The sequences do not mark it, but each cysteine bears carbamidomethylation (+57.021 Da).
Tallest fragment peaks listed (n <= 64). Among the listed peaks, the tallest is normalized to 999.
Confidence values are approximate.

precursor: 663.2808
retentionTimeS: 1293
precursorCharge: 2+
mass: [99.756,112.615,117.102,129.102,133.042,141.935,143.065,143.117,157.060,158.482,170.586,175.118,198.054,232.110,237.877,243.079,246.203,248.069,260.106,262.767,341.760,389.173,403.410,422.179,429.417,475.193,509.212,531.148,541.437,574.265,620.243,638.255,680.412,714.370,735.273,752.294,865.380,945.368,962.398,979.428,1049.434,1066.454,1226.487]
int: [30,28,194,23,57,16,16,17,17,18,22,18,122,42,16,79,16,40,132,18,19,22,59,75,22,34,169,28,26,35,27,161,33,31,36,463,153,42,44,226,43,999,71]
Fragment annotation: 175.118 [y1], 422.179 [y3], 509.212 [y4], 638.255 [y5], 752.294 [y6], 865.380 [y7], 979.428 [y8], 1066.454 [y9], 1226.487 [y10], 260.106 [b2], 574.265 [b5], 620.243 [y5-H2O], 735.273 [y6-NH3], 962.398 [y8-NH3], 1049.434 [y9-NH3], 232.110 [a2], 248.069 [int. CS], 475.193 [int. CSNL], 133.042 [immonium C(cam)]
Rank 1: VCSNLNESCSR
Probability: 99%
Mods: only the fixed ones | Molecular formula: C49H84N18O21S2 | Mass error: -2.2 ppm | Intensity explained: 76% | Backbone bonds with an ion: 9 of 10 | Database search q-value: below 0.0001 | Protein: Hypothetical Schistosoma spp. protein UPF0506 (A0A3Q0KNE4) | Location: 31-41 | Species: Schistosoma mansoni | Neutral mass: 1324.547 Da | Order not fixed by the main ion series: C9-S10

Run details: Species of origin: Schistosoma mansoni. The sample: material: esophageal fragment of adult worm; time: adult, 45 days after mouse infection. The digest was prepared with trypsin. The peptides were measured on Q Exactive HF.